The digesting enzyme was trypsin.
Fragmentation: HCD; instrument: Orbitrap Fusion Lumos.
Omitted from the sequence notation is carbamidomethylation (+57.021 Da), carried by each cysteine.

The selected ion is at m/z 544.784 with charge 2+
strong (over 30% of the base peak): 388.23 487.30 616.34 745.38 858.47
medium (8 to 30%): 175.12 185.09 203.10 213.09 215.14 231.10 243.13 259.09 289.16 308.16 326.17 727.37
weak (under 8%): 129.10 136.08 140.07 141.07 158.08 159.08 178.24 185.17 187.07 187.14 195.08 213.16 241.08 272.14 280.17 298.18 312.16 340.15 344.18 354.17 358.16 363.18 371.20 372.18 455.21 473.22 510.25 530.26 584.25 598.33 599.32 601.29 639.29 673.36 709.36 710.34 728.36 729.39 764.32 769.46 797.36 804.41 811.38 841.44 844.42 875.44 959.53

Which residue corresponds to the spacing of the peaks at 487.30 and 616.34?
A gap of 129.04 fits glutamate (E), residue mass 129.04.

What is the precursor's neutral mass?
First m/z − 1.00728, then × 2: 1087.553 Da.

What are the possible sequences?
  ETIEEVVNR [0.99]

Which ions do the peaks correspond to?
175.12 → y(1)
187.14 → internal-TI-CO
203.10 → a(2)
213.09 → b(2)-H2O
215.14 → internal-TI
231.10 → b(2)
241.08 → internal-EE-H2O
243.13 → internal-IE
259.09 → internal-EE
272.14 → y(2)-NH3
289.16 → y(2)
326.17 → b(3)-H2O
340.15 → internal-EEV-H2O
344.18 → b(3)
358.16 → internal-EEV
371.20 → y(3)-NH3
372.18 → internal-IEE
388.23 → y(3)
455.21 → b(4)-H2O
473.22 → b(4)
487.30 → y(4)
584.25 → b(5)-H2O
598.33 → y(5)-H2O
599.32 → y(5)-NH3
616.34 → y(5)
727.37 → y(6)-H2O
728.36 → y(6)-NH3
745.38 → y(6)
841.44 → y(7)-NH3
858.47 → y(7)
Likely co-fragmented peptide: GKYDANDASAEFMGR, charge 3, m/z 544.58; its peaks: y(3) 363.18, y(4) 510.25, y(5) 639.29, b(7) 764.32, y(7) 797.36